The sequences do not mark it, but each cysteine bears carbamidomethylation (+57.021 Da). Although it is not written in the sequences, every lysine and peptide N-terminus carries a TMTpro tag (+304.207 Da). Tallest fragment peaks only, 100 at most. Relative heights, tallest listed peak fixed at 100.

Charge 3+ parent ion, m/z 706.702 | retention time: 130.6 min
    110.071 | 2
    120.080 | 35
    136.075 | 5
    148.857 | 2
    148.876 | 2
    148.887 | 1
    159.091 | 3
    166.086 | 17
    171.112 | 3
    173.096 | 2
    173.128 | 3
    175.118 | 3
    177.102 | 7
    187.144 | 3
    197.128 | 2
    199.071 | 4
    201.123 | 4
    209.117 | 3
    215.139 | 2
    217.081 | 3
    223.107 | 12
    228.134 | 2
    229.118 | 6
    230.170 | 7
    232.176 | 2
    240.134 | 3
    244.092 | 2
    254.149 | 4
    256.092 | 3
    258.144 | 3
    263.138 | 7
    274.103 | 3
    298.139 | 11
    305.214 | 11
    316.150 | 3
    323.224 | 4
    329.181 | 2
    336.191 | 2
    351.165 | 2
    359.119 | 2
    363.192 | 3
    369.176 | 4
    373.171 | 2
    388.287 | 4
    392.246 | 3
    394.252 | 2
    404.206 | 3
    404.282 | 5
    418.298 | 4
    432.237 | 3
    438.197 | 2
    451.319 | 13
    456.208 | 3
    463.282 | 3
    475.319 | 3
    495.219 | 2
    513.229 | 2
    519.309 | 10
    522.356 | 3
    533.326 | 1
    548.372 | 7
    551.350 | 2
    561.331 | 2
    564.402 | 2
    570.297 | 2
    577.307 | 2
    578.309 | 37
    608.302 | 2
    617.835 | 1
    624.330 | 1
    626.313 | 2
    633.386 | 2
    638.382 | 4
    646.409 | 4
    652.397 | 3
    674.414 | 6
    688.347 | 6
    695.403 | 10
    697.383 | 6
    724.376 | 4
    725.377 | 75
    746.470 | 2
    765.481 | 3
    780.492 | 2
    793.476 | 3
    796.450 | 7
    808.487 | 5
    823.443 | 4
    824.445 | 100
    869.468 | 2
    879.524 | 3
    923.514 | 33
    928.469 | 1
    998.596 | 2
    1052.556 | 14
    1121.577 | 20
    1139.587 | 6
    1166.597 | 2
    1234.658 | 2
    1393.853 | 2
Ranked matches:
#1 SADFVVESIGSEVGTLGF | near certain
PTMs: only the fixed ones
Explained intensity: 67%
Backbone bonds with an ion: 11 of 17
Species: Mus musculus
Precursor neutral mass: 2117.084 Da
Residues whose order the peaks leave open: I9-T15
What each peak is:
b5: 824.445
b4: 725.377
b3: 578.309
F immonium: 120.080
b6: 923.514
b8-18: 1121.577
y1: 166.086
b7: 1052.556
y2: 223.107
tag ion: 305.214
int(VES-18): 298.139
a5: 796.450
int(VE): 229.118
b8: 1139.587
a4: 697.383
int(SI): 201.123
int(ES-18): 199.071
int(GSE-18): 256.092
b2: 463.282
int(SIG-18): 240.134
int(SIG): 258.144
int(VES): 316.150
int(ES): 217.081
int(SI-28): 173.128
int(GSE): 274.103
int(IG): 171.112
b1: 392.246
int(TL-28): 187.144
int(GSEV): 373.171
int(TL): 215.139
b9-18: 1234.658
int(TL-18): 197.128
y3: 336.191
int(GTLG): 329.181

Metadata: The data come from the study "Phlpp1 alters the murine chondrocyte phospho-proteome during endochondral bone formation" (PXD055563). Sample: Mus musculus. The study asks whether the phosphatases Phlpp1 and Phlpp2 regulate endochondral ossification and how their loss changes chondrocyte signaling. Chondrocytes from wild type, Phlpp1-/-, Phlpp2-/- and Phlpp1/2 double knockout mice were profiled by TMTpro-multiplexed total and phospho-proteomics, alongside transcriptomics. Recorded for this sample: material: chondrocytes; extract: total protein (unenriched); fraction: 11. The digesting enzyme was trypsin. Instrument: Orbitrap Fusion Lumos.